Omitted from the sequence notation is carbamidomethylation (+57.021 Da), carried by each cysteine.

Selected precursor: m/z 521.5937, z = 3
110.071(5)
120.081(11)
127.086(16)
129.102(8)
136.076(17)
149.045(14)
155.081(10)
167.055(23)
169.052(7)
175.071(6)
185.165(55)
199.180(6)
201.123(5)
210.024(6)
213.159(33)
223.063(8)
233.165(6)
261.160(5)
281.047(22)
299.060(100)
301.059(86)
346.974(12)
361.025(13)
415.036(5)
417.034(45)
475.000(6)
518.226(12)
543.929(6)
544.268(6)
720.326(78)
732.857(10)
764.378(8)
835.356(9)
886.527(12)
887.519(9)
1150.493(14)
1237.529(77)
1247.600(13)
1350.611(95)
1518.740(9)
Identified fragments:
- y5, 720.326
- y6, 835.356
- y9, 1150.493
- y10, 1237.529
- y11, 1350.611
- b2, 213.159
- y1-H2O, 129.102
- a2, 185.165
- internal IS, 201.123
Putative IDs:
- VLISDSLDPCCRK	highly likely, 90%
Modifications: only the fixed ones | Elemental formula: C64H111N19O22S2 | Calculated monoisotopic mass: 1561.7592 Da | Matched intensity: 42% | Protein match: D-3-phosphoglycerate dehydrogenase (PHGDH, O43175) | Taxon: Homo sapiens | Residues the ladder does not order: V1-L2, D5-L7, P9-K13

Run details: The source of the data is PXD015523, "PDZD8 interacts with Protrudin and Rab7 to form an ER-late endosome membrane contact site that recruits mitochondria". The sample is from Homo sapiens. The sample: strain: HCT116; material: cells; treatment: DSP crosslinking; extract: immunoprecipitation, on-bead tryptic digest. The proteins underwent trypsin digestion. Data were collected on Q Exactive Plus. The peak lists were processed by MaxQuant, which moves fragments of known charge to their 1+ m/z.